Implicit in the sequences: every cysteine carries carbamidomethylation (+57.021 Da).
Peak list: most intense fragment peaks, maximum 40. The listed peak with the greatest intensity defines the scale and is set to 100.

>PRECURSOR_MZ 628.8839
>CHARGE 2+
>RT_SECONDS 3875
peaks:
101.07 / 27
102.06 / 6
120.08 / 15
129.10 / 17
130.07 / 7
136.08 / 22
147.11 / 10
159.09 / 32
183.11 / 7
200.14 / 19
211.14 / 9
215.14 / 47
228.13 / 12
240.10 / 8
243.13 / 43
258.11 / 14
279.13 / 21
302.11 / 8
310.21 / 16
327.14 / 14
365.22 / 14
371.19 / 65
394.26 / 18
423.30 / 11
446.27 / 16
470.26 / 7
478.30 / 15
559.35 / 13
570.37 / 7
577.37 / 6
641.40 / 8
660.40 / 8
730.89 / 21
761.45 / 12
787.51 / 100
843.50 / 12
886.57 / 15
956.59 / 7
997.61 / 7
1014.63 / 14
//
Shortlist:
1. IEQVPLVLFAK, almost certain
Precursor error: -0.6 ppm
Bonds covered: 7 of 10
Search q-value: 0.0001
From protein: Uroporphyrinogen decarboxylase (PSYICH_LOCUS4546, A0A9P0CQX9)
Protein's organism: Psylliodes chrysocephalus
Stretches of unproven order: I1-E2, P5-L6, F9-A10
Annotated peaks: y1 (147.11), y3 (365.22), y4 (478.30), y5 (577.37), y7 (787.51), y7++ (394.26), y8 (886.57), y9 (1014.63), b2 (243.13), b3 (371.19), b4 (470.26), y1-H2O (129.10), y2-H2O (200.14), y9-NH3 (997.61), b7-H2O (761.45), a2 (215.14), int(PL) (211.14), int(QV) (228.13), int(EQ-H2O) (240.10), int(EQ) (258.11), int(VPL) (310.21), int(PLVL) (423.30), int(PLVLF) (570.37), int(PLVLFA) (641.40), immonium Q (101.07), immonium E (102.06), immonium F (120.08)

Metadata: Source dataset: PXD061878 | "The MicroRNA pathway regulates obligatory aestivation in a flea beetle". The sample was sourced from Psylliodes chrysocephalus. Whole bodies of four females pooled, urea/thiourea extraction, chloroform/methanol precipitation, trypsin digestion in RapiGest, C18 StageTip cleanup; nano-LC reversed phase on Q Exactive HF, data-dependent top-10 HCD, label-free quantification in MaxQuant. Sample conditions: material: whole body, adult females (pool of 4). The proteins underwent trypsin digestion. Fragmentation technique: HCD.